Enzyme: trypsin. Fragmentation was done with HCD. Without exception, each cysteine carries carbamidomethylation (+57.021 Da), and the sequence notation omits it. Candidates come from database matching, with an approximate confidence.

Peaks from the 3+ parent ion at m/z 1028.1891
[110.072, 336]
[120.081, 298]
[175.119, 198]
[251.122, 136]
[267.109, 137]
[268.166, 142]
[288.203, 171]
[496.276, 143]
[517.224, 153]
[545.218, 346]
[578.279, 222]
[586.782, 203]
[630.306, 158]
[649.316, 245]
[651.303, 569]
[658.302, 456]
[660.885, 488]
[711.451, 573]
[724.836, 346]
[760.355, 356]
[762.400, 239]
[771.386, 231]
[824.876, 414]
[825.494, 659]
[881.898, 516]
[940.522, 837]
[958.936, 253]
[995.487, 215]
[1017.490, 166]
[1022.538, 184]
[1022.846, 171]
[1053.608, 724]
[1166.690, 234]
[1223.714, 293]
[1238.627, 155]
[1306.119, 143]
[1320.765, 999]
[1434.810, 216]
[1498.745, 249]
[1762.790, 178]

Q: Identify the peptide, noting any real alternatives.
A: FMEHIITYHEFAENPGLIDNPNLVIR
Confidence: almost certain, 99%

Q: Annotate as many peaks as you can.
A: 110.072 is Imm-H | 120.081 is Imm-F | 175.119 is y1 | 251.122 is a2 | 267.109 is EH internal | 268.166 is PGL internal | 288.203 is y2 | 496.276 is PGLID internal | 517.224 is a4 | 545.218 is b4 | 586.782 is b9 2+ | 630.306 is a5 | 651.303 is b10 2+ | 658.302 is b5 | 660.885 is y12 2+ | 711.451 is y6 | 724.836 is b11 2+ | 760.355 is b12 2+ | 771.386 is b6 | 824.876 is b13 2+ | 825.494 is y7 | 881.898 is b14 2+ | 940.522 is y8 | 958.936 is b16 2+ | 1017.490 is b8-H2O | 1053.608 is y9 | 1166.690 is y10 | 1223.714 is y11 | 1320.765 is y12 | 1434.810 is y13 | 1762.790 is b14